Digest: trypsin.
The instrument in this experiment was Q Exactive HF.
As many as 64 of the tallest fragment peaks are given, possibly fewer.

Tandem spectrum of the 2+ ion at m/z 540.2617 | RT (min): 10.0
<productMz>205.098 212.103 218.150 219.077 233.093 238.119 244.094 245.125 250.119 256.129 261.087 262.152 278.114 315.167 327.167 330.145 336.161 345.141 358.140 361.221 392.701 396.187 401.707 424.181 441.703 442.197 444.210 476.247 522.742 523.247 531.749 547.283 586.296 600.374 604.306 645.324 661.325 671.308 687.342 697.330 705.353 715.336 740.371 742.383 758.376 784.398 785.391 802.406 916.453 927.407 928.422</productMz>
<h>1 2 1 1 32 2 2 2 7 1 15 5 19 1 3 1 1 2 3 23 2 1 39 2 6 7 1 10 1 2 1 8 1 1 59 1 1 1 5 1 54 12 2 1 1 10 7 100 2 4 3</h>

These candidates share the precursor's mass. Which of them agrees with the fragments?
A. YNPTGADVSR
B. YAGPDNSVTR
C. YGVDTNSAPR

Selected: A, YNPTGADVSR. Compare the matched b and y ions: 10 for A, 1 for B and 2 for C.

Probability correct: 0.99
Ions assigned:
- y2, 262.152
- y3, 361.221
- y4, 476.247
- y5, 547.283
- y6, 604.306
- y7, 705.353
- y8, 802.406
- y8^2, 401.707
- y9, 916.453
- b2, 278.114
- y2-17, 245.125
- y6-18, 586.296
- y7-18, 687.342
- y8-18, 784.398
- y8-18^2, 392.701
- b2-17, 261.087
- b3-17, 358.140
- a2, 250.119
- precursor-17^2, 531.749
- internal NP, 212.103
- internal PTG-18, 238.119
- internal GAD, 244.094
- internal PTG, 256.129
- internal PTGA, 327.167
- internal TGAD, 345.141
- internal PTGAD, 442.197